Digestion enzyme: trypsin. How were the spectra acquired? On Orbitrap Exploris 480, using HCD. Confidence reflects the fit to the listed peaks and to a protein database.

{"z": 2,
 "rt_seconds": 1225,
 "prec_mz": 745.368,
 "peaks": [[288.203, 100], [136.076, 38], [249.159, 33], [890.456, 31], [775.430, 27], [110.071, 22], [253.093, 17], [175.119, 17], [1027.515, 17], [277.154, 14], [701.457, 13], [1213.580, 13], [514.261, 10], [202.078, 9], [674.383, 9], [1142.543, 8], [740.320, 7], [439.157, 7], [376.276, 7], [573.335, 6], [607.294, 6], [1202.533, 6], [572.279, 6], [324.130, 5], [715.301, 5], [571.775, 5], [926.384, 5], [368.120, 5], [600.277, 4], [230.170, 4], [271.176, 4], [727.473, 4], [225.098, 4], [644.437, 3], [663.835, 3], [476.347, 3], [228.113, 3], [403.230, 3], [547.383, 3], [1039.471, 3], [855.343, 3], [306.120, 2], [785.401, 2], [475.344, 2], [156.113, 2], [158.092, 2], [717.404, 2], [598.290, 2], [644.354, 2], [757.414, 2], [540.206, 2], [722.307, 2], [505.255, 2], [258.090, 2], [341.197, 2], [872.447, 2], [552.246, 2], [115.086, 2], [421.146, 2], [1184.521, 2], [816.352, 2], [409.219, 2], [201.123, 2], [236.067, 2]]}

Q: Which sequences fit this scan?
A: YLADHDTTGLDIR
Confidence: secure
Other candidates: none

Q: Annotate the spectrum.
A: 288.20 y2 | 136.08 immonium Y | 249.16 a2 | 890.46 y8 | 775.43 y7 | 110.07 immonium H | 253.09 int. DH | 175.12 y1 | 1027.52 y9 | 277.15 b2 | 1213.58 y11 | 514.26 y9 2+ | 674.38 y6 | 1142.54 y10 | 439.16 int. ADHD | 573.34 y5 | 607.29 y11 2+ | 1202.53 b11 | 572.28 a5 | 324.13 int. ADH | 715.30 b6 | 571.78 y10 2+ | 368.12 int. DHD | 600.28 b5 | 271.18 y2-NH3 | 225.10 int. DH-CO | 663.84 y12 2+ | 403.23 y3 | 158.09 y1-NH3 | 598.29 y11-H2O 2+ | 757.41 y7-H2O | 505.26 y9-H2O 2+ | 872.45 y8-H2O | 1184.52 b11-H2O | 816.35 b7

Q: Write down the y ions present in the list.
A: y1, y2, y3, y5, y6, y7, y8, y9, y10, y11 and y12.

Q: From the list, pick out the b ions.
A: b2, b5, b6, b7 and b11.

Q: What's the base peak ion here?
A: The signal at m/z 288.203 corresponds to y2, namely the last 2 residues (IR), charge 1+.